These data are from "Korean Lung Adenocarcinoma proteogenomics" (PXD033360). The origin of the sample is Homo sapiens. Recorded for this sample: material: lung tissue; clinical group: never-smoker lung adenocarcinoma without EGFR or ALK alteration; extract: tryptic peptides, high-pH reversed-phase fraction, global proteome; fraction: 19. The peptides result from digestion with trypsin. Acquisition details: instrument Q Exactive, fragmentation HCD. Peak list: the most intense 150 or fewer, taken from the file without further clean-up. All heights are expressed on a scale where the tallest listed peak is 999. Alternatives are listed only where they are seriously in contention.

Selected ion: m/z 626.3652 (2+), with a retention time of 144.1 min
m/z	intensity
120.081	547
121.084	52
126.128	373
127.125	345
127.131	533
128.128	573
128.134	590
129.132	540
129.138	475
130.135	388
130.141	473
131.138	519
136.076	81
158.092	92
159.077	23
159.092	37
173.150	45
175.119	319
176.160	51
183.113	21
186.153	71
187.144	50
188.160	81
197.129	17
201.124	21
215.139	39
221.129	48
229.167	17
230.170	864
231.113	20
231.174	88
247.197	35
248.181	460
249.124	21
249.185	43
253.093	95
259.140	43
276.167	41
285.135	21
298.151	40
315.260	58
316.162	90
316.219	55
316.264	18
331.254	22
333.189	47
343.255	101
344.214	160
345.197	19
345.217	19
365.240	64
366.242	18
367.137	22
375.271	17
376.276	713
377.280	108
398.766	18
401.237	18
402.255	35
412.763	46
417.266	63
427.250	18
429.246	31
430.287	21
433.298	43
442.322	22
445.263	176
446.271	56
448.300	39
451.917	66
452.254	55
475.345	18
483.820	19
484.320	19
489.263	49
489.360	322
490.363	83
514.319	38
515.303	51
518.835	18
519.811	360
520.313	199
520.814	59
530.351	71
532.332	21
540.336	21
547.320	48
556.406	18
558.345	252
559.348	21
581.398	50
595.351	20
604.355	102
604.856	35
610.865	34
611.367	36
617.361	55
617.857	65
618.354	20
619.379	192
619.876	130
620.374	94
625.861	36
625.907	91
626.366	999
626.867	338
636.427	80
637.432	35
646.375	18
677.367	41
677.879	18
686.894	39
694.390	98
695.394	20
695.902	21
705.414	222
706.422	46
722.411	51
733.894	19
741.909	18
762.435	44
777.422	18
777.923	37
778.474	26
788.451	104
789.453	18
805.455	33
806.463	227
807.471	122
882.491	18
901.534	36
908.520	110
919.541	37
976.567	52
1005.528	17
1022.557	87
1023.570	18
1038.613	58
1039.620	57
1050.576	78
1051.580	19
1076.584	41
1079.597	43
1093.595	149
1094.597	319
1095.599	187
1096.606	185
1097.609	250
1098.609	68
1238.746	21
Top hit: (tmt)-NTIFTLGTR
Estimated probability: 99%
Modified residues: a TMT 6/10/11-plex tag on the N-terminus; Formula: C53[13C]4H95N14[15N]O16; Theoretical neutral mass: 1250.7186 Da; Share of listed intensity explained: 60%; Bonds covered: 8 of 8; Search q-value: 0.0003; Source protein: Vacuolar protein sorting-associated protein 52 homolog (VPS52, Q8N1B4); Location: 342-350; Taxon: Homo sapiens; Precursor neutral mass: 1250.716 Da; Order taken from the database: none
Peak labels:
ion	m/z
F immonium	120.081
F immonium isotope	121.084
tag reporter	126.128
tag reporter	127.125
tag reporter	127.131
tag reporter	128.128
tag reporter	128.134
tag reporter	129.132
tag reporter	129.138
tag reporter	130.135
tag reporter	130.141
tag reporter	131.138
y1-NH3	158.092
y1	175.119
intact tag	230.170
intact tag isotope	231.174
y2-NH3	259.140
y2	276.167
y3-NH3	316.162
a1	316.219
y3	333.189
b1	344.214
b1 isotope	345.217
a2	417.266
b2-H2O	427.250
y4-NH3	429.246
b2	445.263
a3	530.351
b3-H2O	540.336
y5	547.320
b3	558.345
b3 isotope	559.348
precursor-H2O^2	617.361
precursor-NH3^2	617.857
precursor-NH3^2 isotope	618.354
precursor^2	626.366
precursor^2 isotope	626.867
y6-NH3	677.367
y6	694.390
y6 isotope	695.394
b4	705.414
b4 isotope	706.422
b5-H2O	788.451
b5-H2O isotope	789.453
b5	806.463
b5 isotope	807.471
b6-H2O	901.534
y8	908.520
b6	919.541
b7	976.567